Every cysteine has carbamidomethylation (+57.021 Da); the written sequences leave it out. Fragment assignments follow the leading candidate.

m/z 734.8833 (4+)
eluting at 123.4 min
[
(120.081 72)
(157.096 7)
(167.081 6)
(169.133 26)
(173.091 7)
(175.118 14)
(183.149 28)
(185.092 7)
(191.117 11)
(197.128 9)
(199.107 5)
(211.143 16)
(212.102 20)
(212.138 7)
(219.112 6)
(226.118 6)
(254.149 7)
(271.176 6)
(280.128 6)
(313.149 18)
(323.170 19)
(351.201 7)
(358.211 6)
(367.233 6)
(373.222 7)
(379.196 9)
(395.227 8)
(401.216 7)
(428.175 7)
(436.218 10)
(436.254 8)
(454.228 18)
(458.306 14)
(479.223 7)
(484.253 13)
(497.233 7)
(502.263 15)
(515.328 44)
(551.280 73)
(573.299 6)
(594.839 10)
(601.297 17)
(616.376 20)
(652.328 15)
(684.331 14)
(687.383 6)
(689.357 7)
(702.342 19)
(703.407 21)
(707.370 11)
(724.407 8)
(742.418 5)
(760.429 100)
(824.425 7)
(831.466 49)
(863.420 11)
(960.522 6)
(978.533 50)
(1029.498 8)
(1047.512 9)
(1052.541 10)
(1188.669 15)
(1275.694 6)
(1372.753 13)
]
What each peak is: 120.08 immonium F, 157.10 int. VG, 167.08 int. PS-H2O, 169.13 int. PV-CO, 173.09 a2, 175.12 y1, 183.15 int. PI-CO, 185.09 int. PS, 191.12 int. FA-CO, 197.13 int. PV, 199.11 int. TP, 211.14 int. PI, 212.10 int. PN, 219.11 int. FA, 226.12 int. PQ, 254.15 int. PVG, 271.18 y2-NH3, 280.13 b3-H2O, 313.15 int. PNT, 323.17 int. PPQ, 358.21 int. PIF, 379.20 b4-H2O, 395.23 int. PSPI, 401.22 int. PVGF, 428.18 int. DPNT, 436.22 b5-H2O, 436.25 int. PPQL, 454.23 b5, 458.31 y4, 497.23 int. PNTPS, 502.26 int. PVGFT, 515.33 y5, 551.28 int. PPQLD, 573.30 a6, 594.84 y12^2+, 601.30 b6, 616.38 y6, 684.33 b7-H2O, 702.34 b7, 703.41 y7, 742.42 y8-H2O, 760.43 y8, 831.47 y9, 960.52 y10-H2O, 978.53 y10, 1188.67 y12, 1275.69 y13, 1372.75 y14
Peptide call: EAPVGFTPPQLDPNTPSPIFAGSTGGLLR, confident, 99%
Chemical formula: C133H206N34O41 | Monoisotopic mass: 2935.5080 Da | Mass error: -1.3 ppm | Matched intensity: 86% | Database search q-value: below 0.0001 | Neutral mass: 2935.504 Da | Stretches of unproven order: E1-G5, P8-T15, P18-I19, G26-L28

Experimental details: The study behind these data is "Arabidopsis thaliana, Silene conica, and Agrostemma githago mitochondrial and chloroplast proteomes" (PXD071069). Sample conditions: organism: Arabidopsis thaliana; strain: Col-0; material: purified chloroplasts from rosette leaves; time: about 9 weeks after sowing; medium: potting mix, short day (10 h light); extract: PreOmics iST lysis, S-trap tryptic digest. The proteins were cleaved with trypsin. Spectra were recorded on Q Exactive HF using HCD fragmentation.